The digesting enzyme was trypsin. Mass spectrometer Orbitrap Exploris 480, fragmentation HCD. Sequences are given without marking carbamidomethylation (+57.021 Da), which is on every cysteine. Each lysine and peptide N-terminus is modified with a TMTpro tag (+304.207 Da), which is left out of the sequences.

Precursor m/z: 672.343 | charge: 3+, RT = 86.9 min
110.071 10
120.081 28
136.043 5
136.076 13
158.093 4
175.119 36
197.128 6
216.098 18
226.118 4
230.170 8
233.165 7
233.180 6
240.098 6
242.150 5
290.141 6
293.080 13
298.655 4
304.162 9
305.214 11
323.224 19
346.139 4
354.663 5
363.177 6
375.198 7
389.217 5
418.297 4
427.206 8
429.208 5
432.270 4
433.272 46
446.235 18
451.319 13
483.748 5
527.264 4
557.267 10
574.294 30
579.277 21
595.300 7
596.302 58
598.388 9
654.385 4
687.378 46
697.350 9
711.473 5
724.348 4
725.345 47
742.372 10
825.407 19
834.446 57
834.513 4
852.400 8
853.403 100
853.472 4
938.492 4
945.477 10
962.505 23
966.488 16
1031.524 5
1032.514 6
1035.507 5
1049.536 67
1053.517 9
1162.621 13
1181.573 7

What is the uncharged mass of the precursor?
2014.007 Da = 3 × (m/z − 1.00728).

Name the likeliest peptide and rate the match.
QM(diox)EQISQFLQAAER, fairly high

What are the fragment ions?
853.403 (b4); 1049.536 (y9); 596.302 (b2); 834.446 (y7); 725.345 (b3); 687.378 (y6); 433.272 (b1); 175.119 (y1); 574.294 (y5); 120.081 (Imm-F); 962.505 (y8); 579.277 (b2-17); 825.407 (a4); 446.235 (y4); 216.098 (SQ internal); 966.488 (b5); 1162.621 (y10); 293.080 (M(diox)E internal); 305.214 (tag ion); 557.267 (y5-17); 945.477 (y8-17); 1053.517 (b6); 697.350 (a3); 304.162 (y2); 1181.573 (b7); 375.198 (y3); 1032.514 (y9-17); 1035.507 (b6-18); 389.217 (QFL internal); 1031.524 (y9-18); 242.150 (QI internal); 429.208 (y4-17); 938.492 (a5); 158.093 (y1-17)

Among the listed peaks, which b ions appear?
b1, b2, b3, b4, b5, b6 and b7.